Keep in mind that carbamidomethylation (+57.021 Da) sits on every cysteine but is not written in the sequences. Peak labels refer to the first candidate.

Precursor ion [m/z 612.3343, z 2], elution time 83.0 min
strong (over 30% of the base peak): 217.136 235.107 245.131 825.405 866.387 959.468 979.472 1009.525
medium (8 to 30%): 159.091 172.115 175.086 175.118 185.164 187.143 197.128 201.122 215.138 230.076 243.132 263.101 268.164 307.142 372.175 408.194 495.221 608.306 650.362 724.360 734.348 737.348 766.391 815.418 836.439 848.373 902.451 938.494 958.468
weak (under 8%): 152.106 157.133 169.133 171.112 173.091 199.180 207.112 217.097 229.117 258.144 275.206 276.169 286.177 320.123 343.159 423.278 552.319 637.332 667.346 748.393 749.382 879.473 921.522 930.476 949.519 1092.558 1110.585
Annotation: 175.12 -> y1+ +R; 637.33 -> y5+; 724.36 -> y6+ +S; 825.41 -> y7+ +T; 938.49 -> y8+ +L; 1009.53 -> y9+ +A; 1110.59 -> y10+ +T; 215.14 -> b2+ +LT; 286.18 -> b3+ +A; 1092.56 -> y10-H2O+; 197.13 -> b2-H2O+; 268.16 -> b3-H2O+; 187.14 -> a2+
Leading candidate: LTALTSSEFVR (firm)
Formula: C54H90N14O18
Theoretical neutral mass: 1222.6558 Da
Mass error: -1.4 ppm
Bond coverage: 7 of 10
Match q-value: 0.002

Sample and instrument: Peptides were produced with trypsin as the protease. Run on Q Exactive.